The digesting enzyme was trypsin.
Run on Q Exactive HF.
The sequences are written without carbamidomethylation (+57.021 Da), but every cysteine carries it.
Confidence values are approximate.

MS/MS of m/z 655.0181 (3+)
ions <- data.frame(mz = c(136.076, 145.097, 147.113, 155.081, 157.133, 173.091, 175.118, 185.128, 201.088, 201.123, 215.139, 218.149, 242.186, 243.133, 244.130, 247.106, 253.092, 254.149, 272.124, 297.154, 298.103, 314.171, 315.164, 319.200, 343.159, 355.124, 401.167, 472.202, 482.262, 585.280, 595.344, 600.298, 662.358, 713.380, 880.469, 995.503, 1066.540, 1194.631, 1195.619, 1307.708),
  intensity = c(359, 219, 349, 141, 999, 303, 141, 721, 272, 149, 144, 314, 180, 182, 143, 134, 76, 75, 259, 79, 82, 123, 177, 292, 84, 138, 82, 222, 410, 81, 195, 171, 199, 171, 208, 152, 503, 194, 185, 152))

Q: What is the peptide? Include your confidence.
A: LAEADGVLKADGEVIYTAK - 0.99

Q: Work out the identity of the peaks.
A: 136.08 = immonium Y, 145.10 = internal TA-CO, 147.11 = y1, 155.08 = internal TA-H2O, 157.13 = a2, 173.09 = internal TA, 185.13 = b2, 201.09 = internal AE, 201.12 = y2-NH3, 218.15 = y2, 242.19 = internal LK, 272.12 = internal AEA, 314.17 = b3, 315.16 = internal KAD, 319.20 = y3, 343.16 = internal ADGV, 401.17 = internal DGEV, 482.26 = y4, 595.34 = y5, 880.47 = y8, 995.50 = y9, 1066.54 = y10, 1194.63 = y11, 1307.71 = y12